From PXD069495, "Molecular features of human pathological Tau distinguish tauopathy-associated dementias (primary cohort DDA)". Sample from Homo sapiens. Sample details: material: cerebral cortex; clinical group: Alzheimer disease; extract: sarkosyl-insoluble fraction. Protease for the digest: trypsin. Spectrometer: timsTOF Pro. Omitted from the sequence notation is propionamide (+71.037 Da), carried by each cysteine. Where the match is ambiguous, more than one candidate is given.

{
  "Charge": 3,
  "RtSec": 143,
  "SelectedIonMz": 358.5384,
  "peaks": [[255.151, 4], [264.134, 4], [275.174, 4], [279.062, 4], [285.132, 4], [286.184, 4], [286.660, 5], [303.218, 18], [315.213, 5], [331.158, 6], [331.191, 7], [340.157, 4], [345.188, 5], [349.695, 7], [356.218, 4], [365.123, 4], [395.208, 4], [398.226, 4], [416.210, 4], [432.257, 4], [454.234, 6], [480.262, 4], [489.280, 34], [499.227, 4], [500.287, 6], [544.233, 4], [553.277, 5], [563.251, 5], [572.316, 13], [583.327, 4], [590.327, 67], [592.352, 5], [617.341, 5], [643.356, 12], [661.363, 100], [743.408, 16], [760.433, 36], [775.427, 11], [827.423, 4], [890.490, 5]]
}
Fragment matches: y2-NH3 = 286.184; y5-H2O^2+ = 286.660; y2 = 303.218; y6^2+ = 331.191; y3 = 432.257; y4 = 489.280; y5-H2O = 572.316; y5 = 590.327; y6-H2O = 643.356; y6 = 661.363; y7-NH3 = 743.408; y7 = 760.433
Leading candidate: LAEVATGEKR
Probability: 99%
Formula: C45H80N14O16
Precursor mass error: +5.3 ppm
Explained intensity: 70%
Protein match: 14-3-3 protein gamma (YWHAG, P61981)
Organism: Homo sapiens
Residues the ladder does not order: L1-E3, K9-R10